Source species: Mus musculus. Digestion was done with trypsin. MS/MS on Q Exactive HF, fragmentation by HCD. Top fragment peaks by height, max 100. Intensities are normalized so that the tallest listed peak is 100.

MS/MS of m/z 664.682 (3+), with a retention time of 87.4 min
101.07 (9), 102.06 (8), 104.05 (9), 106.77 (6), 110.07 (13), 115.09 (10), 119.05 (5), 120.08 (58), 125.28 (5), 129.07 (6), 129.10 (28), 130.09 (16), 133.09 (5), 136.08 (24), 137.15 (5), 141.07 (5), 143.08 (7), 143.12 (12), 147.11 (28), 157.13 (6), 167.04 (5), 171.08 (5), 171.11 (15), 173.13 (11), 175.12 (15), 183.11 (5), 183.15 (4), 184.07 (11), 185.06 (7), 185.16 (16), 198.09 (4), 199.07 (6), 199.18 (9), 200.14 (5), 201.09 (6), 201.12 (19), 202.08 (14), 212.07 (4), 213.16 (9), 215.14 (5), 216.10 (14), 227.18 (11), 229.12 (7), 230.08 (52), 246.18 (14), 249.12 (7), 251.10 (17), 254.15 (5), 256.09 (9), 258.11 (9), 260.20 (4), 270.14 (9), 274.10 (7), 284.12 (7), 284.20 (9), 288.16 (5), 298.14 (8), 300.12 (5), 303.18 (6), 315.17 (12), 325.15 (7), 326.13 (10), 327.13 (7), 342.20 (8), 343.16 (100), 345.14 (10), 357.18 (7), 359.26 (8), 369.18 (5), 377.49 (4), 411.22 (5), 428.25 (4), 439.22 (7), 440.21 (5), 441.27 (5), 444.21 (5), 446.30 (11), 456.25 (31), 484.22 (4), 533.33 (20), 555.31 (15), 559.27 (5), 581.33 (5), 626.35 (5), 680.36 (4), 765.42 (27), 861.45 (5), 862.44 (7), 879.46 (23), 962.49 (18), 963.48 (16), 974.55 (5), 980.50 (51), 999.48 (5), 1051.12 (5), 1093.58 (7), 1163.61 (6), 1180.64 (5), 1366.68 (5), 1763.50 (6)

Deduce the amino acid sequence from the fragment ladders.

Neutral precursor mass: 1991.024 Da, from m/z 664.682 at charge 3+.

y series | from C-terminus | start H2O + H+ (19.018):
y1 147.11: +128.09 = K
y2 246.18: +99.07 = V
y3 359.26: +113.08 = L/I
y4 446.30: +87.04 = S
y5 533.33: +87.03 = S
y7 765.42: +232.09 = a gap that could be M + T
y8 879.46: +114.04 = N
y9 980.50: +101.04 = T
y10 1093.58: +113.08 = L/I
y? 1366.68: +273.10 = a gap that could be C(+57.02) + L/I, or S + W
Going from the last y ion to the whole peptide (MH+): 625.35 = a gap, not read here

b series, reading in from the N-terminus, initial value a proton (1.007):
b2 230.08: +229.07 = a gap that could be D + N
b3 343.16: +113.08 = L/I
b4 456.25: +113.09 = L/I
b5 555.31: +99.06 = V
b6 626.35: +71.04 = A

Together the steps give [229.07]LLVA[273.10]LTN[232.09]SSLVK, with each open stretch written as its mass. I and L are not distinguished.

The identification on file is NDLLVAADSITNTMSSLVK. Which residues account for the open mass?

229.07: ND, 229.070 by calculation
273.10: ADS, 273.096 by calculation
232.09: TM, 232.088 by calculation
The whole peptide comes to 1991.025 Da, against 1991.024 measured.

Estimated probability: 99%
Peak assignments: 147.11 = y1; 246.18 = y2; 359.26 = y3; 446.30 = y4; 533.33 = y5; 765.42 = y7; 879.46 = y8; 980.50 = y9; 1093.58 = y10; 1366.68 = y13; 230.08 = b2; 343.16 = b3; 456.25 = b4; 555.31 = b5; 626.35 = b6; 129.10 = y1-18; 130.09 = y1-17; 215.14 = y4-17(2+); 861.45 = y8-18; 862.44 = y8-17; 962.49 = y9-18; 963.48 = y9-17; 212.07 = b2-18; 325.15 = b3-18; 326.13 = b3-17; 439.22 = b4-17; 680.36 = b7-17; 202.08 = a2; 315.17 = a3; 428.25 = a4; 115.09 = internal AA-28; 143.08 = internal AA; 143.12 = internal VA-28; 171.11 = internal VA; 173.13 = internal SI-28; 183.11 = internal SI-18; 185.16 = internal LV-28; 198.09 = internal TN-18; 199.18 = internal LL-28; 201.12 = internal SI; 213.16 = internal LV; 216.10 = internal TN; 227.18 = internal LL; 229.12 = internal DL; 256.09 = internal ADS-18; 258.11 = internal AAD; 270.14 = internal SSL-18; 274.10 = internal ADS; 284.20 = internal LVA; 288.16 = internal SSL; 342.20 = internal DLL; 345.14 = internal AADS; 357.18 = internal VAAD; 441.27 = internal DLLV; 104.05 = imm M